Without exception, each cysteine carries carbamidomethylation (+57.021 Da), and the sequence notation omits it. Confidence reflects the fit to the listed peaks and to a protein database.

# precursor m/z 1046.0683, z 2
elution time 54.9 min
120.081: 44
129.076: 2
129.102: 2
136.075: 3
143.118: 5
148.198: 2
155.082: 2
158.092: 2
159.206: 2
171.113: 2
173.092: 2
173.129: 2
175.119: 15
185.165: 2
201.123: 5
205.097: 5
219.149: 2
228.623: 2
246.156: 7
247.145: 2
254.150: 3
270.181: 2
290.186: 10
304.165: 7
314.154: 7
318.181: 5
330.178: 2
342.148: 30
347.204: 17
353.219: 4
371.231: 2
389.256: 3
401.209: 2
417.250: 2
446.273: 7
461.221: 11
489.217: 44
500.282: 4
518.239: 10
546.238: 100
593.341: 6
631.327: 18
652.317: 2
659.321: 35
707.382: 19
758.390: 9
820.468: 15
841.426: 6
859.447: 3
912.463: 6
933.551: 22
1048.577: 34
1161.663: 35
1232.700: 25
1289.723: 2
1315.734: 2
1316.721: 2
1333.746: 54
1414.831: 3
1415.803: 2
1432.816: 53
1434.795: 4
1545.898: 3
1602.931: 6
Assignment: (-17.03)-QMVFGIVTAIDLLNFVTAR
Estimated probability: 99%
Calculated monoisotopic mass: 2090.1234 Da; Precursor error: -0.7 ppm; Intensity explained: 92%; Backbone bonds with an ion: 16 of 18; Protein: Cystathionine beta-synthase (CBS, A0A8V0Y6C9); Protein's organism: Gallus gallus; Observed mass: 2090.122 Da; Order taken from the database: Q1-V3
Peak identities: y1 (175.119) | y2 (246.156) | y3 (347.204) | y4 (446.273) | y5 (593.341) | y6 (707.382) | y7 (820.468) | y8 (933.551) | y9 (1048.577) | y10 (1161.663) | y11 (1232.700) | y12 (1333.746) | y13 (1432.816) | y14 (1545.898) | y15 (1602.931) | b3 (342.148) | b4 (489.217) | b5 (546.238) | b6 (659.321) | b7 (758.390) | y1-NH3 (158.092) | y3-NH3 (330.178) | y12-H2O (1315.734) | y12-NH3 (1316.721) | b8-H2O (841.426) | b9-H2O (912.463) | a3 (314.154) | a4 (461.221) | a5 (518.239) | a6 (631.327) | int(GI-CO) (143.118) | int(TA-H2O) (155.082) | int(GI) (171.113) | int(TA) (173.092) | int(VT-CO) (173.129) | int(VT) (201.123) | int(FG) (205.097) | int(VF-CO) (219.149) | int(VF) (247.145) | int(GIV) (270.181) | int(VFG) (304.165) | int(FGI) (318.181) | int(GIVT) (371.231) | int(VFGI) (417.250) | imm. F (120.081)

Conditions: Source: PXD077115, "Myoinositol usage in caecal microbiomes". Organism of origin: Gallus gallus. Conditions of this sample: material: enrichment culture cell pellet from caecal digesta; treatment: 13C-labelled myo-inositol, 1 mM; dose: 1 mM; time: 8 hour incubation; medium: anaerobic minimal medium, 39 °C. The proteins underwent trypsin digestion. Run on Q Exactive HF, fragmented with HCD.